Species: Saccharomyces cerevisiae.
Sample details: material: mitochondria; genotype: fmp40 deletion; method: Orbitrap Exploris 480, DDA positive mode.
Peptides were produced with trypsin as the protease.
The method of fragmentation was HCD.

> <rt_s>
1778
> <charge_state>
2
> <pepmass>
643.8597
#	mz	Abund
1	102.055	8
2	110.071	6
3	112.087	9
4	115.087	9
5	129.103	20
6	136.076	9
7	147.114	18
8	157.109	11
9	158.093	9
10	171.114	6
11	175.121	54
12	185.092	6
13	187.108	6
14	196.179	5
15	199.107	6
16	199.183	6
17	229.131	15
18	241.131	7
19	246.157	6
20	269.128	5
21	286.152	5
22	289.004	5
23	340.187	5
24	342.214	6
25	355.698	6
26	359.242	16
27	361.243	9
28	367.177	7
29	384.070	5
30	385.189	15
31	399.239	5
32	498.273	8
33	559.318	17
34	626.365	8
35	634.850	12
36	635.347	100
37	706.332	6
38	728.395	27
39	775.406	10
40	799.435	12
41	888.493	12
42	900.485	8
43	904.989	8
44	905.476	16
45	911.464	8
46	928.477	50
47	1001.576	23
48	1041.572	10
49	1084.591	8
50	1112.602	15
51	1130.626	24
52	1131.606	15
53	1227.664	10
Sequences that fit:
* RELLSEAEIAR, 99%
Molecular formula: C54H95N17O19 | Calculated monoisotopic mass: 1285.6990 Da | Error: +4.5 ppm | Intensity explained: 68% | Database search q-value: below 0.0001 | Protein: Small ribosomal subunit protein bS21m (MRP21, P38175) | Position in protein: 80-90 | Protein's organism: Saccharomyces cerevisiae | Neutral mass: 1285.705 Da
Explained peaks:
ion	m/z
y1	175.121
y2	246.157
y3	359.242
y5	559.318
y7	775.406
y8	888.493
y9	1001.576
y10	1130.626
b2	286.152
b3	399.239
b6	728.395
b7	799.435
b8	928.477
b9	1041.572
b10	1112.602
y1-H2O	157.109
y1-NH3	158.093
y2-NH3	229.131
y3-NH3	342.214
b2-NH3	269.128
b6-H2O 2+	355.698
b8-NH3	911.464
a8	900.485
parent-H2O 2+	634.850
parent-NH3 2+	635.347
immonium E	102.055
immonium R-NH3	112.087